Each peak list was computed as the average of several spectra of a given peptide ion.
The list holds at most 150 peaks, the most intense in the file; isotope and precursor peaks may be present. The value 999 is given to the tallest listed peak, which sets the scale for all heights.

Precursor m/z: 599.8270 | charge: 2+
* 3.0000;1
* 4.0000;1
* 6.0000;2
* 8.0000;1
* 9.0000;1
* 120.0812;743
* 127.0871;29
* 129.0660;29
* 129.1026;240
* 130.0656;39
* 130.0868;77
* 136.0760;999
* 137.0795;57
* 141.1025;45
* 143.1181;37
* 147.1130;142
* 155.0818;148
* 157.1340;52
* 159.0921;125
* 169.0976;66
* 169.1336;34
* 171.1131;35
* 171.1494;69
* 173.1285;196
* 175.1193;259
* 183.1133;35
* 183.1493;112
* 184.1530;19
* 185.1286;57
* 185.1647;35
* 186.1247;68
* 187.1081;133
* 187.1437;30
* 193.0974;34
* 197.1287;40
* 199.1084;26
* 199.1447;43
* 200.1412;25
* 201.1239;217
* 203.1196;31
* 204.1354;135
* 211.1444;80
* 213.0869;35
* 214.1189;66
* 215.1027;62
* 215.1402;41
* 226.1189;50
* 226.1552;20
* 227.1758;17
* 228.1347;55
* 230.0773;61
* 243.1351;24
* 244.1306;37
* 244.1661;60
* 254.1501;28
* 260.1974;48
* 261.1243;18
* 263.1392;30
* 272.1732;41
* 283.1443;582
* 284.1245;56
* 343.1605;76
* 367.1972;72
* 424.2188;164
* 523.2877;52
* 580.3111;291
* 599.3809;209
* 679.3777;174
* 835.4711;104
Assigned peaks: {"147.11": "y1 +K", "204.14": "y2 +G", "367.20": "y3 +Y", "424.22": "y4 +G", "523.29": "y5 +V", "580.31": "y6 +G", "679.38": "y7 +V", "835.47": "y9 +GV", "201.12": "b2 +SI", "129.10": "y1-H2O", "130.09": "y1-NH3", "186.12": "y2-H2O", "187.11": "y2-NH3", "183.11": "b2-H2O", "173.13": "a2", "171.15": "int. VV-CO", "199.14": "int. VV", "214.12": "int. GVG", "136.08": "immonium Y", "137.08": "immonium Y iso1"}
Assignment: SIYGVVGVGYGK
Confidence in the match: 99%
Mods: none
Chemical formula: C56H87N13O16
Calculated monoisotopic mass: 1197.6394 Da
Backbone bonds with an ion: 9 of 11

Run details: The sample was taken from Escherichia coli. Fragmentation: HCD.